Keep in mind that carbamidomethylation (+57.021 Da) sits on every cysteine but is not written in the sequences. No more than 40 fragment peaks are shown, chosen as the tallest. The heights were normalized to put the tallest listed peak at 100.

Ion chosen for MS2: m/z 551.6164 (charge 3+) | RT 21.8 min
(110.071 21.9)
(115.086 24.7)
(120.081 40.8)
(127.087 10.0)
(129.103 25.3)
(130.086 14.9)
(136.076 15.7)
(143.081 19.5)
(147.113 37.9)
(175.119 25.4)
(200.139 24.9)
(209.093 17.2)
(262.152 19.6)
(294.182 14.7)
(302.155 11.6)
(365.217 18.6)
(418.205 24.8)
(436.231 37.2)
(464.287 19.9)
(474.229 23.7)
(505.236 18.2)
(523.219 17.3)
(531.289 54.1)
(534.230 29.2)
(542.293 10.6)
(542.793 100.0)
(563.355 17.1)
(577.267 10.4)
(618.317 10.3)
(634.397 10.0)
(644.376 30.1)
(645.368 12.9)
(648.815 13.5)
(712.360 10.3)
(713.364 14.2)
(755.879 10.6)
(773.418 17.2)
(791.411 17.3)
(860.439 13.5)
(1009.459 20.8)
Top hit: AATLHEEQELLNER - very likely
Calculated mass: 1651.8166 Da | Cleavages seen: 7 of 13 | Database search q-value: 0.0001 | Order not shown by the fragments: T3-L4, H5-Q8, N12-E13
Explained peaks: {"y(4)": 531.289, "y(5)": 644.376, "y(1)": 175.119, "y(3)": 418.205, "a(2)": 115.086, "imm. H": 110.071, "b(9)": 1009.459, "b(2)": 143.081, "b(9)^2+": 505.236, "y(6)": 773.418, "y(10)^2+": 648.815, "y(12)^2+": 755.879, "b(11)^2+": 618.317}

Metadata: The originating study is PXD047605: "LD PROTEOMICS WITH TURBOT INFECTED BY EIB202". The sample is from Scophthalmus maximus. Liver homogenised in sucrose buffer, lipid droplets purified by ultracentrifugation and washing, proteins extracted; 4D label-free LC-MS/MS on Q Exactive HF. Protease used: trypsin. The instrument was Q Exactive HF, and the fragmentation method was HCD.